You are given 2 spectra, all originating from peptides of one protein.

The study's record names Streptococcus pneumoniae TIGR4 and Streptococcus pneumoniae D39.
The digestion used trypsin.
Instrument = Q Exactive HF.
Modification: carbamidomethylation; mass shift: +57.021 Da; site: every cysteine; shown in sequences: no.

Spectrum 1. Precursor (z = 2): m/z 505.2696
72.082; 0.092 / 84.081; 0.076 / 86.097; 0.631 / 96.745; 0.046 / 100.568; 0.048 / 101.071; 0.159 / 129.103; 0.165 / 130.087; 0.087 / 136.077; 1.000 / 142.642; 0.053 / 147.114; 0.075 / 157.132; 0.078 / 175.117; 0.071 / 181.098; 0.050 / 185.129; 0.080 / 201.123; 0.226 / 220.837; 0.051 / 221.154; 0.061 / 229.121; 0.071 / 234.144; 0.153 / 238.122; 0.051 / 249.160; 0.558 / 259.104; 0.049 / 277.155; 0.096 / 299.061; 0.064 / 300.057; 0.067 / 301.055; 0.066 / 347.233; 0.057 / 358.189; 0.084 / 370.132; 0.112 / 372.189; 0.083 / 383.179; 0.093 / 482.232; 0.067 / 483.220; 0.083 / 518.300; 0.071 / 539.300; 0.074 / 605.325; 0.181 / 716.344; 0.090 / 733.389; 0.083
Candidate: LYQSGNLSK
Assignment confidence: 99%
What each peak is: 84.081: imm(K-NH3), 86.097: imm(L/I), 101.071: imm(Q), 129.103: y1-H2O, 130.087: y1-NH3, 136.077: imm(Y), 147.114: y1, 201.123: internal-LS, 234.144: y2, 249.160: a2, 259.104: internal-SGN, 277.155: b2, 347.233: y3, 358.189: y7-H2O 2+, 372.189: internal-SGNL, 518.300: y5, 605.325: y6, 716.344: y7-NH3, 733.389: y7

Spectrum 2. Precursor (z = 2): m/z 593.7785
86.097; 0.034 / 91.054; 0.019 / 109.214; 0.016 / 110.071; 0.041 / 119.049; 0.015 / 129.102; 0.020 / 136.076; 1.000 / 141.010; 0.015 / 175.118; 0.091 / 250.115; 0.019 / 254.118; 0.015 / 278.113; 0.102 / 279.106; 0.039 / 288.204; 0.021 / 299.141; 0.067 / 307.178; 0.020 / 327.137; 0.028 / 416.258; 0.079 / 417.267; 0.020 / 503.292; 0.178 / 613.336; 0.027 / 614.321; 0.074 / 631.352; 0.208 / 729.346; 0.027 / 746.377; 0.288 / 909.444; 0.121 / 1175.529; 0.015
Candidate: GGYYDQSGALR
Assignment confidence: 99%
What each peak is: 86.097: imm(L/I), 136.076: imm(Y), 175.118: y1, 250.115: a3, 278.113: b3, 288.204: y2, 307.178: y6-H2O 2+, 416.258: y4, 503.292: y5, 613.336: y6-H2O, 614.321: y6-NH3, 631.352: y6, 729.346: y7-NH3, 746.377: y7, 909.444: y8

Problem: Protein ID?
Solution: Glucose-6-phosphate 1-dehydrogenase (zwf, O54537, Streptococcus pneumoniae).

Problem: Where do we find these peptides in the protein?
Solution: LYQSGNLSK (28-36), GGYYDQSGALR (223-233).

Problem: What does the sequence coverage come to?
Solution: Coverage: 20 of 495 residues, 4%.